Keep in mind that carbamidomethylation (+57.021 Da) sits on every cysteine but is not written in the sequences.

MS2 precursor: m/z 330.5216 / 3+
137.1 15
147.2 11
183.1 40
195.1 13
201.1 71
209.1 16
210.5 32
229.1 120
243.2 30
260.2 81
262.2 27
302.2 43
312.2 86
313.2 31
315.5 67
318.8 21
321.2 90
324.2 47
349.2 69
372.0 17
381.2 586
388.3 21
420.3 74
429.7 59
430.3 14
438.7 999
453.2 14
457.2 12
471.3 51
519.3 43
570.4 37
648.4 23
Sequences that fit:
1. LDLEVAGHK[Label:13C(6)15N(2)] 0.99
Mass error: -0.3 ppm | Intensity explained: 83% | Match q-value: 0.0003 | Protein's organism: Staphylococcus aureus
Identified fragments:
438.7	y_8++
381.2	y_7++
229.1	b_2
321.2	b_6++
312.2	b_6-H2O++
260.2	y_5++
420.3	y_4
201.1	a_2
349.2	y_3
471.3	b_4
324.2	b_3-H2O
519.3	y_5
570.4	b_5
648.4	y_6

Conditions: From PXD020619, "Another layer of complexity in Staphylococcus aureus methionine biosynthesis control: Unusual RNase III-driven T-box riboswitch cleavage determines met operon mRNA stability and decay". Sample: Staphylococcus aureus subsp. aureus str. Newman. The sample: strain: Newman; material: cells; medium: chemically defined medium without methionine; treatment: methionine addition after methionine deprivation; dose: 10 mM methionine. The peptides result from digestion with trypsin. Fragment m/z values are accurate only to about 0.5.